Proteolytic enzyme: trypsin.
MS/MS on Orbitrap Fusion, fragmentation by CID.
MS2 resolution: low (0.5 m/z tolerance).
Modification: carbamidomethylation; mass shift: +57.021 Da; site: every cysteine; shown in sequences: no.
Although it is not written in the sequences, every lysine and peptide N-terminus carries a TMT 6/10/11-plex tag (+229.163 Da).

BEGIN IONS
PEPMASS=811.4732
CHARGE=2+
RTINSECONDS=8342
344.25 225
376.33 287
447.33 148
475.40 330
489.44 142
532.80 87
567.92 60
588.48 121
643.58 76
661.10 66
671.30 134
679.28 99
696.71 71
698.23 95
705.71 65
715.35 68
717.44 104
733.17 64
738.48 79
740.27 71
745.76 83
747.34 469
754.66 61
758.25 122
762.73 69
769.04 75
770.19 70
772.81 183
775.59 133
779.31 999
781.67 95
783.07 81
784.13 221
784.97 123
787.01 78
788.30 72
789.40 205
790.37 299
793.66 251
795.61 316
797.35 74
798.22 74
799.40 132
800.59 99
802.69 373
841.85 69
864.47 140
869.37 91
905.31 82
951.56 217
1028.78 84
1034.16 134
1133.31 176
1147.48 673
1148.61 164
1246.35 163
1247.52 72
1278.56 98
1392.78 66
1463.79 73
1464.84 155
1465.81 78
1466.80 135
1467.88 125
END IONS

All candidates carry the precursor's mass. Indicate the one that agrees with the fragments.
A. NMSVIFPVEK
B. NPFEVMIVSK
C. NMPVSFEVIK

Answer: C

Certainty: 0.99
What each peak is: 344.25 (b(1)); 376.33 (y(1)); 447.33 (a(2)); 475.40 (b(2)); 489.44 (y(2)); 588.48 (y(3)); 671.30 (b(4)); 717.44 (y(4)); 740.27 (b(5)-H2O); 758.25 (b(5)); 802.69 (p-H2O++); 864.47 (y(5)); 905.31 (b(6)); 951.56 (y(6)); 1133.31 (b(8)); 1147.48 (y(8)); 1148.61 (y(8) isotope); 1278.56 (y(9))